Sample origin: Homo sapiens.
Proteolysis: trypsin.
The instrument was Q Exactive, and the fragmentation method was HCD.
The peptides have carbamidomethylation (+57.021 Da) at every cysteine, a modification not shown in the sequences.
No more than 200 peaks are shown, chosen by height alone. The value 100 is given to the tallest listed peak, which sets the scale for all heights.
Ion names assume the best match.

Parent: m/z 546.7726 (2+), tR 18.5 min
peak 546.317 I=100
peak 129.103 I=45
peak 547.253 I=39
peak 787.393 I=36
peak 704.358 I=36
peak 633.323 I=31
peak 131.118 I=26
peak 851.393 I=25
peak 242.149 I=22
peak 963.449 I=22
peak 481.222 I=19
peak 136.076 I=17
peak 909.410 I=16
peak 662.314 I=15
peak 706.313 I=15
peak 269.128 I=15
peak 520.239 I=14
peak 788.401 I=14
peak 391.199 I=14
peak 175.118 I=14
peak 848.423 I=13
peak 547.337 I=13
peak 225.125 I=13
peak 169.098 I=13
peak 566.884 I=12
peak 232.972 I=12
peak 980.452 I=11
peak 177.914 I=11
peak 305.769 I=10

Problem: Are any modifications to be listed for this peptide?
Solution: Yes. What should be reported: oxidation on M3.

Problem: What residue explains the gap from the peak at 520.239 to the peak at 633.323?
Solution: The difference is 113.084, which corresponds to leucine or isoleucine (L/I), residue mass 113.084.

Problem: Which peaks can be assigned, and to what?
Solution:
  175.118 y1 +R
  391.199 y3 +ES
  520.239 y4 +E
  633.323 y5 +L
  704.358 y6 +A
  851.393 y7 +M[+15.9949]
  242.149 b2 +LQ
  787.393 y7-CH4SO
  481.222 y8-H2O 2+
  225.125 b2-NH3
  788.401 y7-CH4SO M+1

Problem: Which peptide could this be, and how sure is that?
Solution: LQM[+15.9949]ALEESR
Posterior probability: 99%
Alternative assignments: nothing close

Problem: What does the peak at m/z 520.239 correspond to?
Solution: The m/z 520.239 peak is y4, meaning the last 4 residues (EESR), charge 1+.

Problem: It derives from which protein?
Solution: Epsin-2 (EPN2, O95208), residues 305 to 313.